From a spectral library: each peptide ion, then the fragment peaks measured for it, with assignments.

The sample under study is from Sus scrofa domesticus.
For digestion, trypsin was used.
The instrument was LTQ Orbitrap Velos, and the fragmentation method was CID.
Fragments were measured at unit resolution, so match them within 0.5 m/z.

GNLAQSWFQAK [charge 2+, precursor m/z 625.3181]
240.13 8
257.14 10 a3
268.17 6 b3-NH3
285.12 32 b3
311.27 13
328.21 11 a4 or y3-H2O
329.23 9
330.29 5
339.27 23 b4-NH3
343.18 7
346.23 20 y3
356.25 21 b4
357.19 10
442.20 12
450.19 6
451.13 6
467.30 8 b5-NH3
484.33 17 b5
485.37 8
493.20 47 y4
494.25 12 y4 13C
519.33 9
531.47 7
539.87 43 y9++
541.05 21
571.11 22
574.96 7
590.57 10
594.06 8
596.18 23
597.11 10
599.08 18
654.45 6
655.37 7
662.50 7
679.43 36 y5
680.41 16 y5 13C
691.46 8
692.47 6
709.50 14
722.41 7
729.45 7 a7
739.38 11 b7-H2O
740.42 9
757.44 8 b7
758.54 6
762.13 8
766.39 87 y6
767.49 38 y6 13C
876.52 18 y7-H2O or a8
877.43 12
878.51 10
887.51 9 b8-NH3
894.47 100 y7
895.48 45 y7 13C
896.55 9
904.58 11 b8
908.52 8
965.51 49 y8
966.51 37 y8 13C
1015.53 9 b9-NH3
1016.44 6 b9-NH3 13C
1032.44 12 b9
1103.54 7 b10
Match confidence: 99%

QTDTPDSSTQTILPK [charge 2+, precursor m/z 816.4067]
244.23 15 y2
327.21 12 b3-H2O
357.30 35 y3
411.25 9
428.06 7
429.17 26 b4-NH3
446.13 10 b4
470.32 5 y4
563.84 7
571.35 13 y5
572.44 7
582.53 5
585.04 19 y11-H2O++
593.97 50 y11++
622.27 7
640.28 16 b6-H2O
641.31 7
644.62 9 y12++
681.43 6 y6-H2O
686.07 5
699.52 6 y6
722.69 6
728.28 13 b7-NH3
744.57 13
765.49 7
776.36 7
778.20 5
781.29 12
785.67 12
790.01 10
887.62 20 y8
888.58 5 y8 13C
909.46 7
933.39 7 b9
974.57 38 y9
975.60 19 y9 13C
1089.58 7 y10
1103.74 9
1109.63 6
1127.56 7
1145.56 5 b11-NH3
1169.77 5 y11-NH3
1186.65 100 y11
1187.65 69 y11 13C
1188.47 12
1239.68 9
1240.54 22
1241.63 8
1257.65 14 b12-H2O
1258.72 13 b12-H2O 13C
1259.67 6
1275.71 14 b12
1276.54 6 b12 13C
1287.71 13 y12
1288.63 7 y12 13C
1352.86 6
1353.76 8
1370.65 39 b13-H2O
1371.68 24
1372.62 8
1388.68 17 b13
1389.72 12 b13 13C
1402.75 17 y13
1403.77 9 y13 13C
Match confidence: 99%

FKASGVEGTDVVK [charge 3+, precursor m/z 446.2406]
147.08 3
233.16 12
246.27 8 y2
261.23 11
272.95 7
276.23 4 b2
281.79 47
295.76 11 b6++
300.67 5
313.30 2
328.64 3
329.61 2
337.15 3
337.97 5
342.38 2
345.37 3 y3
346.31 13
351.36 7
353.65 5
356.22 10
358.45 2
359.36 7
360.33 36 b7++
365.28 11 y7-H2O++
374.48 8
385.15 2
388.75 4 b8++
400.50 4
409.97 2
414.93 5
456.30 3
460.44 4 y4
462.41 3
482.60 2
484.28 3
487.41 2
491.37 7 b5
492.52 2 b5 13C
495.49 5
522.21 4
529.97 15
531.46 3 y11++
538.89 100
539.75 8
561.32 5 y5
572.42 3 b6-H2O
584.42 3
586.49 3
590.32 29 b6
591.31 8 b6 13C
595.68 3
600.42 10 y6-H2O
601.43 2
603.47 20
612.47 21
613.36 2
618.37 31 y6
619.37 14 y6 13C
620.54 2
674.44 2
729.45 17 y7-H2O
730.34 4 y7-H2O 13C
747.50 13 y7
748.44 5 y7 13C
Match confidence: 99%

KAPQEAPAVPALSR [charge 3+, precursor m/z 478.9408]
169.16 4
262.26 4 y2
272.29 79 y5++
280.73 2
313.34 5
321.83 6
329.46 3
341.34 4
357.04 4
357.96 3
361.84 4
375.37 9 y3
376.39 2 y3 13C
391.40 3
397.29 17
399.86 10
405.76 19 y8++
406.41 4
412.33 6
413.32 3
415.07 5
424.29 3
427.36 2
432.87 10
438.03 7
442.05 4
443.38 2
446.67 85 b9++
447.38 22
451.24 3
452.54 3
497.25 4
504.22 5
505.34 2
513.95 2
523.85 3
543.34 100 y5
544.42 14 y5 13C
547.06 4
552.70 3
554.01 7
554.65 5
566.29 6
568.80 2
585.01 4
595.42 2
617.84 6
619.99 3
625.38 9 b6
628.56 7
630.53 5
634.39 2
642.60 4 y6
654.03 3 y13++
693.18 3
715.54 4
716.50 3
764.46 10
767.65 4
793.50 19 b8
794.42 3 b8 13C
810.56 6 y8
892.62 21 b9
893.68 3 b9 13C
Match confidence: 99%

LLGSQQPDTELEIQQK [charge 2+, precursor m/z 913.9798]
338.35 2
368.30 2
383.58 3
385.27 4 y3-H2O
386.20 5 y3-NH3
401.17 2
403.34 5 y3
443.18 2
464.28 2
481.42 2 b5-H2O
482.32 2
498.42 2 y4-H2O
499.30 3
514.23 2
516.29 13 y4
517.26 3 y4 13C
582.39 3
592.01 7
593.30 4
599.40 2
609.35 10 b6-H2O
610.32 6
627.34 11 b6
628.33 6
645.40 10 y5
655.84 2
689.24 2
711.41 3
720.22 2
754.77 2
758.44 11 y6
759.46 4 y6 13C
772.42 2
792.13 3
839.50 2 b8
850.75 2
870.95 2
873.59 2
878.94 11
887.61 7 y7
888.55 2 y7 13C
988.56 10 y8
1037.61 2
1051.71 2
1069.70 2
1072.37 2
1103.58 4 y9
1182.64 5
1183.63 4
1200.64 100 y10
1201.61 49 y10 13C
1202.29 4
1293.74 2
1294.84 2
1310.84 3
1311.64 17 b12
1312.79 6 b12 13C
1328.71 9 y11
1329.72 4 y11 13C
1424.62 7 b13
1425.73 5 b13 13C
1438.88 2 y12-H2O
1553.91 3
1601.83 2
Match confidence: 99%